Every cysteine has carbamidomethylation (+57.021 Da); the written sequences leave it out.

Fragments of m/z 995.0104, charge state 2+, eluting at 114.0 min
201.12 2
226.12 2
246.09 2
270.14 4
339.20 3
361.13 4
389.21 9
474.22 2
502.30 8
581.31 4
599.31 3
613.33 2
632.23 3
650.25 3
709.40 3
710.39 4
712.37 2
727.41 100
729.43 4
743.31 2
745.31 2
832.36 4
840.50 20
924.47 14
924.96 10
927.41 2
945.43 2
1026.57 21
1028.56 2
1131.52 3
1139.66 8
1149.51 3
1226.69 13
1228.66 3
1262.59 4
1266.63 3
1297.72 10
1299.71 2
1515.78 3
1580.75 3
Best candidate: ISSADSMASLWIPQLGGQK (confidence 99%)
Modifications: none; Monoisotopic mass: 1988.0037 Da; Mass error: +1.3 ppm; Bonds covered: 10 of 18; Protein: Quinol oxidase subunit 2 (BATR1942_17005, A0ABM5M2A7); Residues: 166-184; Protein's organism: Bacillus atrophaeus; Order not shown by the fragments: I1-S2, S3-D5, S6-M7, P13-Q14, G16-K19
Peaks accounted for:
ion	m/z
b2	201.12
internal PQ	226.12
b3-H2O	270.14
internal IPQ	339.20
internal SSAD	361.13
y4	389.21
b5	474.22
y5	502.30
internal PQLGGQ	581.31
y6-NH3	613.33
y7-NH3	710.39
y7	727.41
b8-H2O	745.31
b9-H2O	832.36
y8	840.50
b10-H2O	945.43
y9	1026.57
b11-H2O	1131.52
y10	1139.66
b11	1149.51
y11	1226.69
b12	1262.59
y12	1297.72
y14	1515.78

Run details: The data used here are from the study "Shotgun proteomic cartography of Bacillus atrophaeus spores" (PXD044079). The analysed material came from Bacillus atrophaeus ATCC 9372. The protease used was trypsin. Data were collected on Q Exactive HF.